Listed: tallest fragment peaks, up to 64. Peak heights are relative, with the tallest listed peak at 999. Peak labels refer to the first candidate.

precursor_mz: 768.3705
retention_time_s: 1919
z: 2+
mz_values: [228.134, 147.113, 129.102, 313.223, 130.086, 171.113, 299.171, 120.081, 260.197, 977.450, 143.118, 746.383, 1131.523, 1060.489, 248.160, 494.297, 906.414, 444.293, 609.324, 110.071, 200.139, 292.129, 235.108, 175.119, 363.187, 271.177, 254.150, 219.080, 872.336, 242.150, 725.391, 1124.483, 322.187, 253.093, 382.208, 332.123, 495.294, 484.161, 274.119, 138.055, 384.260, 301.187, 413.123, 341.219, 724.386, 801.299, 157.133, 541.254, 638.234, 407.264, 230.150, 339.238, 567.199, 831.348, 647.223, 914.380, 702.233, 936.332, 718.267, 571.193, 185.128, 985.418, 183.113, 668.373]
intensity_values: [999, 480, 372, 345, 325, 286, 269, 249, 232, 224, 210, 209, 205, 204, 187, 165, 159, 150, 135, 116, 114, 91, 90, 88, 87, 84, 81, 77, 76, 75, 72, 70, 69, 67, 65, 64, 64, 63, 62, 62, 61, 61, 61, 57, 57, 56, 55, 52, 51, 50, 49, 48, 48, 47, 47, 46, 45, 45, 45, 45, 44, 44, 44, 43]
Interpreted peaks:
- 228.134: b3
- 147.113: y1
- 129.102: y1-H2O
- 313.223: a4
- 130.086: y1-NH3
- 171.113: b2
- 299.171: internal-GGLA
- 120.081: imm. F
- 260.197: y2
- 977.450: y8
- 143.118: a2
- 746.383: y6
- 1131.523: y10-CH4SO
- 1060.489: y9-CH4SO
- 494.297: y4
- 906.414: y7
- 609.324: y5
- 110.071: imm. H
- 200.139: a3
- 235.108: internal-SF
- 219.080: internal-AM[Oxidation]
- 242.150: internal-GLA
- 1124.483: y9
- 253.093: internal-HD
- 495.294: b6-CH4SO
- 484.161: internal-AC[Carbamidomethyl]HD
- 413.123: internal-C[Carbamidomethyl]HD
- 341.219: b4
- 157.133: internal-LA-CO
- 407.264: y3
- 185.128: internal-LA
Proposed sequence: IGGLAM[Oxidation]AC[Carbamidomethyl]HDSFLK
Confidence in the match: confident
Mods: oxidation on M6 and carbamidomethylation on C8
Formula: C66H106N18O20S2
Monoisotopic mass: 1534.7272 Da
Intensity explained: 74%
Cleavages seen: 12 of 13
Source protein: Protein S100-A11 (S100A11, P31949)
Taxon: Homo sapiens
Neutral mass: 1534.726 Da

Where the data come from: The specimen is from Homo sapiens. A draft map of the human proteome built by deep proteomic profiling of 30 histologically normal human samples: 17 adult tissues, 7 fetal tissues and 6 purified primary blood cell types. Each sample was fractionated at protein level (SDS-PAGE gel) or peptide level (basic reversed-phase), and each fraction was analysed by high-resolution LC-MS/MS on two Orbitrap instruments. Experimental condition: clinical group: histologically normal; time: adult; material: monocytes; extract: basic reversed-phase peptide fractionation; method: basic reversed-phase fractionation, LTQ Orbitrap Velos; fraction: 15. The fragments were produced by HCD.